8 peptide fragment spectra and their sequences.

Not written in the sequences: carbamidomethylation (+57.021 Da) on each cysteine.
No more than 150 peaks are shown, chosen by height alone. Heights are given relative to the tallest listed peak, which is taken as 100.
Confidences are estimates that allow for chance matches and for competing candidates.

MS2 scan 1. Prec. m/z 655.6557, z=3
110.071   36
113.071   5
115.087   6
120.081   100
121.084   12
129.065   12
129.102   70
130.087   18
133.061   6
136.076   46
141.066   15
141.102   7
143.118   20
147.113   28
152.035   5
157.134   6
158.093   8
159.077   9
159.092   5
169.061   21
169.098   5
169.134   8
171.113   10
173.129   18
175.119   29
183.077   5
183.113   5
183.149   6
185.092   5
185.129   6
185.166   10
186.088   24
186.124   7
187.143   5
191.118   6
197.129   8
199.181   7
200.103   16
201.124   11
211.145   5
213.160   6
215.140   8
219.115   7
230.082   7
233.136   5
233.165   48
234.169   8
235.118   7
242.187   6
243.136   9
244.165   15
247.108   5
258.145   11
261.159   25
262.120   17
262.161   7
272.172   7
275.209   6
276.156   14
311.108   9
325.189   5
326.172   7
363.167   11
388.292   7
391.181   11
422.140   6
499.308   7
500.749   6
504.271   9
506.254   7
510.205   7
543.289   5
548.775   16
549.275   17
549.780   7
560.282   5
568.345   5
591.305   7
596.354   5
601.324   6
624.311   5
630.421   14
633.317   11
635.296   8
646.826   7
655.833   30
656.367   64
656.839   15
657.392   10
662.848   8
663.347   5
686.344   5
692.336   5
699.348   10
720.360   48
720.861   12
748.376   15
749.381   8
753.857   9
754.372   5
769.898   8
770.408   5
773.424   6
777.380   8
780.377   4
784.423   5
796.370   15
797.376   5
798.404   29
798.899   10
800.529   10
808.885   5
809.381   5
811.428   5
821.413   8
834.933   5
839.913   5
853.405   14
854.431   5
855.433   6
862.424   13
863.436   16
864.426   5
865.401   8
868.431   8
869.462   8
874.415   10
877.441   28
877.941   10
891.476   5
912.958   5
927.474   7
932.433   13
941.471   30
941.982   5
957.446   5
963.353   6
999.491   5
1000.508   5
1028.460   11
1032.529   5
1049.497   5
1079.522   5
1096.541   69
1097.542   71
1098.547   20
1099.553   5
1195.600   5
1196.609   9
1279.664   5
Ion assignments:
175.12: y1 +R
506.25: y4 +TTE
635.30: y5 +E
748.38: y6 +L
862.42: y7 +N
999.49: y8 +H
1096.54: y9 +P
548.78: y9^2+
1195.60: y10 +V
261.16: b2 +IF
158.09: y1-NH3
1079.52: y9-NH3
808.89: y13-NH3^2+
233.17: a2
363.17: int. AQY
692.34: int. PHNLET
110.07: immonium H
120.08: immonium F
136.08: immonium Y
121.08: immonium F isotope
234.17: a2 isotope
262.16: b2 isotope
549.28: y9^2+ isotope
549.78: y9^2+ 2nd isotope
749.38: y6 isotope
809.38: y13-NH3^2+ isotope
1097.54: y9 isotope
1098.55: y9 2nd isotope
1099.55: y9 3rd isotope
Leading candidate: IFAQYM(ox)VPHNLETTER
Confidence: 0.90

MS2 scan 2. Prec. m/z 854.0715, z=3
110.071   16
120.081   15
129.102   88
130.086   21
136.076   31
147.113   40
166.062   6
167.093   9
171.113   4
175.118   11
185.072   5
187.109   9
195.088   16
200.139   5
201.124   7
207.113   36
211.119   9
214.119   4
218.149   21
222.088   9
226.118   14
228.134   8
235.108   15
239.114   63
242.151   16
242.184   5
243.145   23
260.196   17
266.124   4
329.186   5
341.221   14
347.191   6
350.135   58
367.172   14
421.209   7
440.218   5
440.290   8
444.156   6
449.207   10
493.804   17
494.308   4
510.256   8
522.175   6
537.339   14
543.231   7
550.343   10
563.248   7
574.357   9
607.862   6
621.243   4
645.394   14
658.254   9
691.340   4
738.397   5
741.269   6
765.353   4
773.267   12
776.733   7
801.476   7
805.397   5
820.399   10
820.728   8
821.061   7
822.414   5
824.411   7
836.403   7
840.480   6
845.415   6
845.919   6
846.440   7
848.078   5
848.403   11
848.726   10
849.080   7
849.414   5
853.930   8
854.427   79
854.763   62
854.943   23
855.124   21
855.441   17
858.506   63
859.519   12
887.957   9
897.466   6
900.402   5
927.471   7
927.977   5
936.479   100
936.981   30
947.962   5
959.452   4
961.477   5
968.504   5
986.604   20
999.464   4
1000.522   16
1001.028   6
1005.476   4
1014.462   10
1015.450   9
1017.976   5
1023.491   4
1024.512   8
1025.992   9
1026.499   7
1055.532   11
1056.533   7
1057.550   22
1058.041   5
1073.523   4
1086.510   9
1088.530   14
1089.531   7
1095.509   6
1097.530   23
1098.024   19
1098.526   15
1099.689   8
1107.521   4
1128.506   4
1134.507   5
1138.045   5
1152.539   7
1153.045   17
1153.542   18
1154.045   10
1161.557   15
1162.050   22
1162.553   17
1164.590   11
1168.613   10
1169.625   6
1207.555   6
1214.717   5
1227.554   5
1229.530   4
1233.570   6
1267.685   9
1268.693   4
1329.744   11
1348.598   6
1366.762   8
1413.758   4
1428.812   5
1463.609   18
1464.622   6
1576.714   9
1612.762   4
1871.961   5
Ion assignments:
147.11: y1 +K
218.15: y2 +A
347.19: y3 +E
510.26: y4 +Y
805.40: y14^2+
1097.53: y20^2+
1161.56: y21^2+ +Q
239.11: b2 +TH
367.17: b3 +Q
961.48: b18^2+
1025.99: b19^2+ +E
1107.52: b20^2+ +Y
1207.56: b22^2+ +EA
129.10: y1-H2O
130.09: y1-NH3
200.14: y2-H2O
201.12: y2-NH3
329.19: y3-H2O
1088.53: y20-H2O^2+
1152.54: y21-H2O^2+
1153.05: y21-NH3^2+
211.12: a2
848.08: prec-H2O^3+
848.40: prec-NH3^3+
242.15: int. GLA
110.07: immonium H
136.08: immonium Y
1026.50: b19^2+ isotope
1098.02: y20^2+ isotope
1098.53: y20^2+ 2nd isotope
1153.54: y21-NH3^2+ isotope
1154.05: y21-NH3^2+ 2nd isotope
1162.05: y21^2+ isotope
1162.55: y21^2+ 2nd isotope
Leading candidate: THQGENNGLANSIRDSLNEYEAK
Confidence: 0.90

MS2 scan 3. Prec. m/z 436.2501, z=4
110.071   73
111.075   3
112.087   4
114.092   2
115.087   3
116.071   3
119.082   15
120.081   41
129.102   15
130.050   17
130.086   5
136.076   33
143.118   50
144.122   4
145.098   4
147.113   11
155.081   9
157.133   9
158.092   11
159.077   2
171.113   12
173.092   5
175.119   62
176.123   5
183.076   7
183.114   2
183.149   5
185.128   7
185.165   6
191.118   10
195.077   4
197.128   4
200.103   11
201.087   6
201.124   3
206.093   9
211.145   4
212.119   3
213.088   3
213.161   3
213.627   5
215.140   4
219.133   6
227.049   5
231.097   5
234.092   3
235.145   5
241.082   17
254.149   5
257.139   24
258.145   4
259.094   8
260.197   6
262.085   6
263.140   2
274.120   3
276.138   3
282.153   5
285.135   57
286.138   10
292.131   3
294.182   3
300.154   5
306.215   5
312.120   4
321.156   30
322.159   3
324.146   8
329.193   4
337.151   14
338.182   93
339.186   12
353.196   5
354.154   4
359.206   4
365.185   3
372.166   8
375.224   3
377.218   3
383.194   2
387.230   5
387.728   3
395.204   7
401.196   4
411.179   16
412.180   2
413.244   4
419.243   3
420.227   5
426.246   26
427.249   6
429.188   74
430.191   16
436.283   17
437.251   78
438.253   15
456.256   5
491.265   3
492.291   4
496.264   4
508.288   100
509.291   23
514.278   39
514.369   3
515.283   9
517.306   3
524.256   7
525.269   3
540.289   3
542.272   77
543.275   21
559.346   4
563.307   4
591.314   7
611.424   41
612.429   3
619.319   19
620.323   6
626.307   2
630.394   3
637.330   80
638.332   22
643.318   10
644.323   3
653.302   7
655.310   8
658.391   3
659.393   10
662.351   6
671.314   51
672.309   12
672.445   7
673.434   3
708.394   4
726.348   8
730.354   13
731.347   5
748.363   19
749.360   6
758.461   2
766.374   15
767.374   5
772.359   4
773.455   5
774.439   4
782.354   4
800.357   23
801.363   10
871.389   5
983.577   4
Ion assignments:
175.12: y1 +R
329.19: y3 +PG
426.25: y4 +P
213.63: y4^2+
563.31: y5 +H
282.15: y5^2+
983.58: y9
492.29: y9^2+
171.11: b2 +GI
158.09: y1-NH3
143.12: a2
110.07: immonium H
112.09: immonium R-NH3
111.08: immonium H isotope
144.12: a2 isotope
176.12: y1 isotope
427.25: y4 isotope
Leading candidate: GILAEM(ox)KPLPLHPPGR
Confidence: 0.90

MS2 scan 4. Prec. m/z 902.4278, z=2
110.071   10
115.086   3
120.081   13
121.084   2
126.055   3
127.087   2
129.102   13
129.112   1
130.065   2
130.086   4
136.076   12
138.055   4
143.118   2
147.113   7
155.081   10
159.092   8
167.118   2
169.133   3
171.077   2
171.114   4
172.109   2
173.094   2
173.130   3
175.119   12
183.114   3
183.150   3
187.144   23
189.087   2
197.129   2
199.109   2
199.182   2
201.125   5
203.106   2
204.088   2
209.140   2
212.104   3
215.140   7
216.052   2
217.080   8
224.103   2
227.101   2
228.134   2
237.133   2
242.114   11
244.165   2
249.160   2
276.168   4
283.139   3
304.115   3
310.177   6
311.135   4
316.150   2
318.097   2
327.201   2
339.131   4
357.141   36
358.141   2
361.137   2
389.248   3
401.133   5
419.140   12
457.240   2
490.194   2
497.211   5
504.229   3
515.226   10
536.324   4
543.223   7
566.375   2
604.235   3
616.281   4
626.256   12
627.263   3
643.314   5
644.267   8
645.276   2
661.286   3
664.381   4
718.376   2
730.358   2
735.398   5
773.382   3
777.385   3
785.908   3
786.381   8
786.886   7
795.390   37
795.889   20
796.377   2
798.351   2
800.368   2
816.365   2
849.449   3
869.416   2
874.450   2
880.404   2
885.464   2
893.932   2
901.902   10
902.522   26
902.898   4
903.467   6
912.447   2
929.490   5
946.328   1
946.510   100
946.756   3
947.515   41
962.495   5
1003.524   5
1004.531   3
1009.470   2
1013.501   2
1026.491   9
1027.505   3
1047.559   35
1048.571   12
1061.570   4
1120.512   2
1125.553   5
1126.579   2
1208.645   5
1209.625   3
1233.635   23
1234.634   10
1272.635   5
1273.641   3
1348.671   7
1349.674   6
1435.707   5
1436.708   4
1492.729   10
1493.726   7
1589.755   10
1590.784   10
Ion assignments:
147.11: y1 +K
310.18: y2 +Y
912.45: y7
1026.49: y8 +N
1125.55: y9 +V
1272.64: y10 +F
217.08: b2 +TD
304.12: b3 +S
419.14: b4 +D
129.10: y1-H2O
130.09: y1-NH3
962.50: y8-CH4SO
1009.47: y8-NH3
401.13: b4-H2O
661.29: b6-H2O
189.09: a2
893.93: prec-NH3^2+
120.08: immonium F
136.08: immonium Y
121.08: immonium F isotope
1273.64: y10 isotope
Leading candidate: TDSDIFVNM(ox)DNLIYK
Confidence: 0.90

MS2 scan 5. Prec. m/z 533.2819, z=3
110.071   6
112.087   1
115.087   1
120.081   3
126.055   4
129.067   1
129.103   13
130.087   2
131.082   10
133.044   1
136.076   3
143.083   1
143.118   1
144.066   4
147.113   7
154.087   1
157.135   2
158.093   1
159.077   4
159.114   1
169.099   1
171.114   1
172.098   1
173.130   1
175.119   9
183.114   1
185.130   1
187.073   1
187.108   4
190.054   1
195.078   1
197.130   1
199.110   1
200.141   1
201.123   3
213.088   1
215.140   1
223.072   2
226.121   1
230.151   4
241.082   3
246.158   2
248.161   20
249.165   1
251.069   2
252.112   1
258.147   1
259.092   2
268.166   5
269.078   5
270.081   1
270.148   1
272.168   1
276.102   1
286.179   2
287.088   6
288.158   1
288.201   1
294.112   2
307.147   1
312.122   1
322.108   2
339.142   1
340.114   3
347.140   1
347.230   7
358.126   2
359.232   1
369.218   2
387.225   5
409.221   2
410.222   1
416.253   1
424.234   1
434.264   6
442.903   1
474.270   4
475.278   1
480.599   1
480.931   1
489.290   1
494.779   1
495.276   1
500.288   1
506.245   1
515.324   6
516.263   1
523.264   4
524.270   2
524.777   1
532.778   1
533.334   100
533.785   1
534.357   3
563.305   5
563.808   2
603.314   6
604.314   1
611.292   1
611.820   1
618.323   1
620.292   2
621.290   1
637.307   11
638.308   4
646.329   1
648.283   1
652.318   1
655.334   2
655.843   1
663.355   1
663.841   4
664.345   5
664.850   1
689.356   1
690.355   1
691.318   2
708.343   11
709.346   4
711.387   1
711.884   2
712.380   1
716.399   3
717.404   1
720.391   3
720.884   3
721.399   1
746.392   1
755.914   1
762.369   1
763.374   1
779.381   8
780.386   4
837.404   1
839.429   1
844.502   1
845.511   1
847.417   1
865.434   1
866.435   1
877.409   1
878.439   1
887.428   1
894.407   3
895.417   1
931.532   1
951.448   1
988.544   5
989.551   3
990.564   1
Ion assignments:
175.12: y1 +R
474.27: y4 +GLE
603.31: y5 +E
716.40: y6 +I
844.50: y7 +K
931.53: y8 +S
988.54: y9 +G
494.78: y9^2+
563.31: y10^2+ +H
663.84: y12^2+ +SN
442.90: y12^3+
720.39: y13^2+ +I
755.91: y14^2+ +A
159.08: b2 +SA
272.17: b3 +I
158.09: y1-NH3
611.82: y11-NH3^2+
655.33: y12-NH3^2+
711.39: y13-H2O^2+
711.88: y13-NH3^2+
865.43: b9-NH3
131.08: a2
339.14: int. SNH
110.07: immonium H
112.09: immonium R-NH3
475.28: y4 isotope
563.81: y10^2+ isotope
604.31: y5 isotope
664.35: y12^2+ isotope
664.85: y12^2+ 2nd isotope
712.38: y13-NH3^2+ isotope
717.40: y6 isotope
845.51: y7 isotope
866.44: b9-NH3 isotope
989.55: y9 isotope
990.56: y9 2nd isotope
Leading candidate: SAISNHGSKIEGLER
Confidence: 0.99

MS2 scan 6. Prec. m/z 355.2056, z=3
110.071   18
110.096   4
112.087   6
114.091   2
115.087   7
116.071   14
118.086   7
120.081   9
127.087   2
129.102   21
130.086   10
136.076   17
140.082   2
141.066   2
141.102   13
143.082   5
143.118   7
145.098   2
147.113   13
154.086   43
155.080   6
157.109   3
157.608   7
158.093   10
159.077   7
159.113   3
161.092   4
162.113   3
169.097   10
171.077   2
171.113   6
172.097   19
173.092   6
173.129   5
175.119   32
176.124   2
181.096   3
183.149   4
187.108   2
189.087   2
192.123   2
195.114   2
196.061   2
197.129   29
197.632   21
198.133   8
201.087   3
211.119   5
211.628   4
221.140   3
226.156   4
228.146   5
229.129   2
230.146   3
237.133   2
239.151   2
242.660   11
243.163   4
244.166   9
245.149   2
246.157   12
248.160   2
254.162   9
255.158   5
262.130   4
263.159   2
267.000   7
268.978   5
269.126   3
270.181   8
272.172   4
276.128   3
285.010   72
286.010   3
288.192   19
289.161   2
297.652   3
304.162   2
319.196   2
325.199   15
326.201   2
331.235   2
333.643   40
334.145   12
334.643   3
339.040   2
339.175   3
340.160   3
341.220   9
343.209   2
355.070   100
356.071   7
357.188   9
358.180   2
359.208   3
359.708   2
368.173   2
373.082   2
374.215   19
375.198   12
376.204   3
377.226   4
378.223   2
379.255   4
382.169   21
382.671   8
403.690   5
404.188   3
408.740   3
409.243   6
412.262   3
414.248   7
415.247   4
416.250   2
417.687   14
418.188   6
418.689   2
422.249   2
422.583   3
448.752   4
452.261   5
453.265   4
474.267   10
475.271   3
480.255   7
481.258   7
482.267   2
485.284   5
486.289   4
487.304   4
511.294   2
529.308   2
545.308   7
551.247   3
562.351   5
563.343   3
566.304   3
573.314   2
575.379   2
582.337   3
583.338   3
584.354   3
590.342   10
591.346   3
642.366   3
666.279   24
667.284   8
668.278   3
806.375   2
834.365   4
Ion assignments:
175.12: y1 +R
304.16: y2 +E
375.20: y3 +A
474.27: y4 +V
545.31: y5 +A
228.15: b2 +AR
325.20: b3 +P
422.25: b4 +P
211.63: b4^2+
590.34: b6 +PA
157.11: y1-H2O
158.09: y1-NH3
357.19: y3-H2O
211.12: b2-NH3
573.31: b6-NH3
562.35: a6
112.09: immonium R-NH3
176.12: y1 isotope
326.20: b3 isotope
376.20: y3 isotope
475.27: y4 isotope
591.35: b6 isotope
Leading candidate: ARPPPAVAER
Confidence: 0.90

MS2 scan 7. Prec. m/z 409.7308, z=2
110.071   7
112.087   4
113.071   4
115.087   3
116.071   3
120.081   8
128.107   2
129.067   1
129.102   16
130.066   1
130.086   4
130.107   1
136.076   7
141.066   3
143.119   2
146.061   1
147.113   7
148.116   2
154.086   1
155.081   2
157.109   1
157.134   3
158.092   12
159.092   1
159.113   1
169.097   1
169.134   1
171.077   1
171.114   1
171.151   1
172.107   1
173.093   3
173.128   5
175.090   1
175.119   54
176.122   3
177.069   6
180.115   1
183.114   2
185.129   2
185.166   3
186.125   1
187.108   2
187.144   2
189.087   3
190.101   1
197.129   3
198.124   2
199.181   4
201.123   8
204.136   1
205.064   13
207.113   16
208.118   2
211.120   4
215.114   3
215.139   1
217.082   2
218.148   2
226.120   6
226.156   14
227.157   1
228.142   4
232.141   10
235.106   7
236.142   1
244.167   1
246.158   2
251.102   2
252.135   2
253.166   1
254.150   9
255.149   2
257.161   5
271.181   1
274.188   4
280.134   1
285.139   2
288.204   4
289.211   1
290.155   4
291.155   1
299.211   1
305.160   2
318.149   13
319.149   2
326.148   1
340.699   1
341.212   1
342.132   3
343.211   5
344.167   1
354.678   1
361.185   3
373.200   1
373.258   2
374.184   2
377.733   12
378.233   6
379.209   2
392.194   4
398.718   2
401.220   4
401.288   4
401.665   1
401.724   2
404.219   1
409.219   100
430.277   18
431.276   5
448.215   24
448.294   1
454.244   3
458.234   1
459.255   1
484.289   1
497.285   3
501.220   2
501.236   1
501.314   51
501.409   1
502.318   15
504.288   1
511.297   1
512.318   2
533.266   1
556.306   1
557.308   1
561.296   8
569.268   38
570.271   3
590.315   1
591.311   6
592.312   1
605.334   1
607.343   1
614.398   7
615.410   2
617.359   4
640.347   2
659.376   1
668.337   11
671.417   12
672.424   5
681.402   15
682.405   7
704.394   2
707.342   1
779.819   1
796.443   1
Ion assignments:
175.12: y1 +R
274.19: y2 +V
373.26: y3 +V
430.28: y4 +G
501.31: y5 +A
614.40: y6 +I
671.42: y7 +G
205.06: b2 +M(ox)G
318.15: b3 +I
157.11: y1-H2O
158.09: y1-NH3
257.16: y2-NH3
484.29: y5-NH3
141.07: b2-CH4SO
254.15: b3-CH4SO
177.07: a2
290.16: a3
377.73: prec-CH4SO^2+
401.22: prec-NH3^2+
112.09: immonium R-NH3
176.12: y1 isotope
319.15: b3 isotope
378.23: prec-CH4SO^2+ isotope
401.72: prec-NH3^2+ isotope
431.28: y4 isotope
502.32: y5 isotope
672.42: y7 isotope
Leading candidate: M(ox)GIAGVVR
Confidence: 0.99

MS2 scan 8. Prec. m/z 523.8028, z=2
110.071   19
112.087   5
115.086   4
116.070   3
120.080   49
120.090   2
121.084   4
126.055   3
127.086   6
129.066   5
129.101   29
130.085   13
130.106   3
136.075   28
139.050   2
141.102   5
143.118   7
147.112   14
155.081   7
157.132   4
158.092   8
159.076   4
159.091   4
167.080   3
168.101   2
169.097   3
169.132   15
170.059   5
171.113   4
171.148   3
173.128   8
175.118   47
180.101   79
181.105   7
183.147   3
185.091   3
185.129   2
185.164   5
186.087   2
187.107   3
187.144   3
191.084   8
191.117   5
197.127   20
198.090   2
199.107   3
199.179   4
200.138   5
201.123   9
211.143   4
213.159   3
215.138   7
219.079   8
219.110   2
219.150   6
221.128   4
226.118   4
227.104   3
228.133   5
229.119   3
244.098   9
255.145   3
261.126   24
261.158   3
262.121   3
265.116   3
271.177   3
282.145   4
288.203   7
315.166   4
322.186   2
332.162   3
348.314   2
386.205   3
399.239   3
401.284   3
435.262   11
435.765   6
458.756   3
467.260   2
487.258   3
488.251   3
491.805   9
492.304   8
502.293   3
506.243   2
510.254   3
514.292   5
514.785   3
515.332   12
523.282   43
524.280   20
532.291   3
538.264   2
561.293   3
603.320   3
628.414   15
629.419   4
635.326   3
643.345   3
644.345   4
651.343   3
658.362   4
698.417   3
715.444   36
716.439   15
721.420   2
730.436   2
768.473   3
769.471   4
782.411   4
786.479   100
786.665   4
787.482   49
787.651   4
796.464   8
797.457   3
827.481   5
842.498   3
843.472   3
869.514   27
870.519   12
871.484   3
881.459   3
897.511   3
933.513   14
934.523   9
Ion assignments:
175.12: y1 +R
288.20: y2 +L
401.28: y3 +L
515.33: y4 +N
628.41: y5 +L
715.44: y6 +S
786.48: y7 +A
933.51: y8 +M(ox)
467.26: y8^2+
261.13: b2 +IM(ox)
332.16: b3 +A
158.09: y1-NH3
271.18: y2-NH3
698.42: y6-NH3
768.47: y7-H2O
869.51: y8-CH4SO
435.26: y8-CH4SO^2+
197.13: b2-CH4SO
491.81: prec-CH4SO^2+
315.17: int. SLN
386.21: int. ASLN
112.09: immonium R-NH3
435.77: y8-CH4SO^2+ isotope
492.30: prec-CH4SO^2+ isotope
629.42: y5 isotope
787.48: y7 isotope
870.52: y8-CH4SO isotope
934.52: y8 isotope
Leading candidate: IM(ox)ASLNLLR
Confidence: 0.99

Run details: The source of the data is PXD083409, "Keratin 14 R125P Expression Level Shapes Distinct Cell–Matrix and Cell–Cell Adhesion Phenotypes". The analysed material came from Homo sapiens. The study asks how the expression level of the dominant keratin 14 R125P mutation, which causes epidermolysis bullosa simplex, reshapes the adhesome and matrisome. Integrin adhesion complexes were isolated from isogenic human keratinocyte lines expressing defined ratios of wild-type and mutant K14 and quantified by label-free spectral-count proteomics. Protein digestion was performed with trypsin. Instrument of acquisition: Q Exactive HF.